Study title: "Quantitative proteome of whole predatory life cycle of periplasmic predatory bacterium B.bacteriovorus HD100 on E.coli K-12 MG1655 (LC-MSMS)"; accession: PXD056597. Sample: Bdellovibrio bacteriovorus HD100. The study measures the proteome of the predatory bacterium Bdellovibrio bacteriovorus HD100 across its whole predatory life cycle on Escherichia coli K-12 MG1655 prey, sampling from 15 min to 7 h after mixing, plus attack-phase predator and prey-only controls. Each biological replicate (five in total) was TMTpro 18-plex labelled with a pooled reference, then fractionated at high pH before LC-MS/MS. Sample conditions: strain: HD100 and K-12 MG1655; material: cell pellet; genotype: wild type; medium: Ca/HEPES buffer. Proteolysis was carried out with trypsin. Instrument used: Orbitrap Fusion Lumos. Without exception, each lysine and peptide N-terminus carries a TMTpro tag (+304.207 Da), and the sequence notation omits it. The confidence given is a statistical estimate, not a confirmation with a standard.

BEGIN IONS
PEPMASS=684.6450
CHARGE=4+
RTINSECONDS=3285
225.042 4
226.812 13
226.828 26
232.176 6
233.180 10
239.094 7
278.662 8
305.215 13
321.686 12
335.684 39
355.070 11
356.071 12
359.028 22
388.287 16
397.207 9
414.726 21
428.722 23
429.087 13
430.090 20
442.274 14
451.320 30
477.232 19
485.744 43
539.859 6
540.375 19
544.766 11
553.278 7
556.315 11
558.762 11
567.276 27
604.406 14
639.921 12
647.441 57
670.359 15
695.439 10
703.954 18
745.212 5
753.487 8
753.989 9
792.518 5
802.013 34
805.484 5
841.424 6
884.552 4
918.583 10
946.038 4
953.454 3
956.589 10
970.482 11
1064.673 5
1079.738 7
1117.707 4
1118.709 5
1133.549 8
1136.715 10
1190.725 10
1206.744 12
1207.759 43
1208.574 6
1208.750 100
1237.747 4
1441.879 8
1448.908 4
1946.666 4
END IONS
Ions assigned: y3 (647.441), b5++ (485.744), b3++ (335.684), y9++ (802.013), y1 (451.320), b6++ (567.276), b4++ (428.722), b5-NH3++ (477.232), y4++ (540.375), y7++ (703.954), b3 (670.359), b1 (442.274), y5++ (604.406), cleaved tag (305.215), y6++ (639.921), b2 (556.315), b5 (970.482), b6-NH3++ (558.762), PVQAQK internal (956.589), y7-NH3++ (695.439), y8++ isotope (753.989), y8++ (753.487), b2++ (278.662), b6 (1133.549), y4 (1079.738), b5-NH3 (953.454)
Potential peptides:
#1 HNNWNYPVQAQKPVK, secure
Monoisotopic mass: 2734.5489 Da | Backbone bonds with an ion: 13 of 14